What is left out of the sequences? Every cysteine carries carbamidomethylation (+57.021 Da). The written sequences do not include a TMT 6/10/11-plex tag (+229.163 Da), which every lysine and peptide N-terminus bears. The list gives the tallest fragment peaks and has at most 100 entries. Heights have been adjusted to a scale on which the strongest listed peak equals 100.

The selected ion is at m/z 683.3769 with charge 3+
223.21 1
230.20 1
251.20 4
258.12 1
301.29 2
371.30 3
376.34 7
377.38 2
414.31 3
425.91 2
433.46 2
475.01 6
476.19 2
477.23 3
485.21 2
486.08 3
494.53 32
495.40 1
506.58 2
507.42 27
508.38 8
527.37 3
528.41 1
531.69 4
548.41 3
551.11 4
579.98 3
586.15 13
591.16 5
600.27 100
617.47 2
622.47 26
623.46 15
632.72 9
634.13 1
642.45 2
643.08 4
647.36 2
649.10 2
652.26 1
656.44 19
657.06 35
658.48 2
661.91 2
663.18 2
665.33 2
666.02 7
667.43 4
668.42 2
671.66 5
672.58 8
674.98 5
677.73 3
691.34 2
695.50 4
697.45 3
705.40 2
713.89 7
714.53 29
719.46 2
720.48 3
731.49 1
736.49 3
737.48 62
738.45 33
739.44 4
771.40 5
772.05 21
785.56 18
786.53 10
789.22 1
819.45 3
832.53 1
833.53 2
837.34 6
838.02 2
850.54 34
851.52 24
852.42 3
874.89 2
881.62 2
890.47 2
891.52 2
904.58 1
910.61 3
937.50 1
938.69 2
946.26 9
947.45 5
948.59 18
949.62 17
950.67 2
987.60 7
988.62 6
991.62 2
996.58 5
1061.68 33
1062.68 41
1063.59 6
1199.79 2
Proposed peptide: AIIEEYLHLN(+0.98)DMK (confident)
Mods: deamidation on N10 | Calculated mass: 2047.1066 Da | Intensity explained: 54% | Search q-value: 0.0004 | Taxon: Homo sapiens
Annotated peaks:
ion	m/z
b8++	600.27
y4	737.48
y5	850.54
y4 isotope	738.45
b7	1061.68
y6++	494.53
y2	507.42
y3	622.47
b4 or b9++	656.44
b5	785.56
b6	948.59
b5 isotope	786.53
y8++	632.72
y2 isotope	508.38
y1	376.34
y6	987.60
b6++	475.01
y7++	551.11
b2	414.31
b3	527.37
y5++	425.91
y4-H2O	719.46
y1 isotope	377.38

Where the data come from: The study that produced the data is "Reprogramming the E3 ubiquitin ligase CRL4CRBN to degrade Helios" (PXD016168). The sample derives from Homo sapiens. Experimental condition: run type: fraction series; strain: Jurkat; material: cells; health: T-cell acute lymphoblastic leukemia cell line; time: 4 hours; tmt channels: vehicle (DMSO) x3, ALV1 1 µM, ALV2 1 µM; fraction: 11. Protease: trypsin. MS/MS on Orbitrap Fusion Lumos, fragmentation by CID. Fragment tolerance: 0.5 m/z.